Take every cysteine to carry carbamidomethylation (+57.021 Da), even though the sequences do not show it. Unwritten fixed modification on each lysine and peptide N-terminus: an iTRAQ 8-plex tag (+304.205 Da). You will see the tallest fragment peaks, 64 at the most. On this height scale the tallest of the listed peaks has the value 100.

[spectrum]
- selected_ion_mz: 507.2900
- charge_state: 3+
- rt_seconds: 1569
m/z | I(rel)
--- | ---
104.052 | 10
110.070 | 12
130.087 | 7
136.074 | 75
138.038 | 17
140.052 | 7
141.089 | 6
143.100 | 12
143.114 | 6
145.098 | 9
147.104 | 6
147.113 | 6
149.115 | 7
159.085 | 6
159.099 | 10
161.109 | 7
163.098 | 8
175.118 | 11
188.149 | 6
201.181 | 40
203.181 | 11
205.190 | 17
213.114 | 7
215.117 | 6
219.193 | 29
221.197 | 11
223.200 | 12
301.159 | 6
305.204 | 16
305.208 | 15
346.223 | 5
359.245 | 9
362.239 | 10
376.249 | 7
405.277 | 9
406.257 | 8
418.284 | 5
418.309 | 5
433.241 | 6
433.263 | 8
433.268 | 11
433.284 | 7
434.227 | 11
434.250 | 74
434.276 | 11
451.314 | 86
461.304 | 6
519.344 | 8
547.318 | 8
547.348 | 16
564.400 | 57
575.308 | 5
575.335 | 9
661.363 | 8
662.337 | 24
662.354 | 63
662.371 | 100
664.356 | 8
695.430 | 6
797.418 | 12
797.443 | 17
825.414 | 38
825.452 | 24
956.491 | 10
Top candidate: EIDYMLK - 0.99
PTMs: only the fixed ones | Explained intensity: 46% | Bonds covered: 6 of 6 | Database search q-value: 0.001 | From protein: Ribulose bisphosphate carboxylase small subunit, chloroplastic (RBCS, A0A445AUZ4) | Taxon: Arachis hypogaea
Assignments: M immonium = 104.052, Y immonium = 136.074, cleaved tag = 305.208, a1 = 406.257, b1 = 434.250, y1 = 451.314, a2 = 519.344, b2 = 547.348, y2 = 564.400, b3 = 662.371, y3 = 695.430, b4 = 825.414, y5-NH3 = 956.491

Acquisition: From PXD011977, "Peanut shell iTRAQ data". The biological source of the sample is Arachis hypogaea. Conditions of this sample: run type: fraction series; material: shell; extract: high-pH reversed-phase peptide fraction; itraq channels: mixed treatment conditions. The peptides come from proteins digested with trypsin. Acquisition was done on TripleTOF 5600.